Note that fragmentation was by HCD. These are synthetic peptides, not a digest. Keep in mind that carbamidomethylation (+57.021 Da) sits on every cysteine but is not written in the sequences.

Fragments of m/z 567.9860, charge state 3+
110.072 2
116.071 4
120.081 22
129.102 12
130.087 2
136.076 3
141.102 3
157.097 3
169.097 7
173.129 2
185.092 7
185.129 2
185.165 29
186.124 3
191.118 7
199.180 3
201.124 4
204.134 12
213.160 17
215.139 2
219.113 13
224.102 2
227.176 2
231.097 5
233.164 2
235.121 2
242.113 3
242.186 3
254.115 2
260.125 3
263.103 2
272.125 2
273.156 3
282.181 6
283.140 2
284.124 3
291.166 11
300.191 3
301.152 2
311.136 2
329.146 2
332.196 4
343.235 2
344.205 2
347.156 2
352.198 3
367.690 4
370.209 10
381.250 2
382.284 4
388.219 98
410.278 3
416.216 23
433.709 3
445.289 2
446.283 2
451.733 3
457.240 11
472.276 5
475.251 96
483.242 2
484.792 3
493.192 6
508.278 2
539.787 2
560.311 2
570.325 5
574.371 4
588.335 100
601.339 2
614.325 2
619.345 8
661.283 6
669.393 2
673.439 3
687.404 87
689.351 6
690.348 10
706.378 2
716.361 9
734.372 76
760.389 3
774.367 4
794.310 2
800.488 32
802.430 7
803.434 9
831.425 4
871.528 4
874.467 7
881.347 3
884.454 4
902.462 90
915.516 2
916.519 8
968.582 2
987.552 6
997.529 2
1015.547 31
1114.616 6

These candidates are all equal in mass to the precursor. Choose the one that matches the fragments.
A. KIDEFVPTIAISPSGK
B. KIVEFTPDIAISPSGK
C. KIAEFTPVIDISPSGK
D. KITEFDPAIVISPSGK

It's D: KITEFDPAIVISPSGK.

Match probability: 0.99
Peak identities:
y6	588.335
y4	388.219
y5	475.251
b8	902.462
y7	687.404
b6	734.372
y8	800.488
b9	1015.547
int. IV-CO	185.165
b7²⁺	416.216
Imm-F	120.081
int. IV	213.160
y1-H2O	129.102
y2	204.134
y3	291.166
y5-H2O	457.240
y4-H2O	370.209
a7	803.434
b6-H2O	716.361
b5	619.345
int. SP	185.092
a8	874.467
int. PA	169.097
b10	1114.616
int. TEFD	493.192
a9	987.552
int. PAI	282.181
b4	472.276
y6-H2O	570.325
int. TE	231.097
y9	871.528
int. IS	201.124
b8-H2O	884.454
b6²⁺	367.690
b7	831.425
int. PA-CO	141.102
int. SP-CO	157.097
b2	242.186
y10²⁺	484.792
int. DPA	284.124
int. VIS	300.191
b8²⁺	451.733
y3-H2O	273.156
y2-H2O	186.124
int. PSG	242.113
y7-H2O	669.393
int. SPS	272.125
y10	968.582
int. IS-CO	173.129
a6	706.378
int. FD	263.103
y7²⁺	344.205
int. AI	185.129
b3	343.235
int. PAIV	381.250
b9²⁺	508.278
b9-H2O	997.529
int. SPS-H2O	254.115
int. SPSG	329.146
y1-NH3	130.087
b5-H2O	601.339
int. PSG-H2O	224.102
int. IT	215.139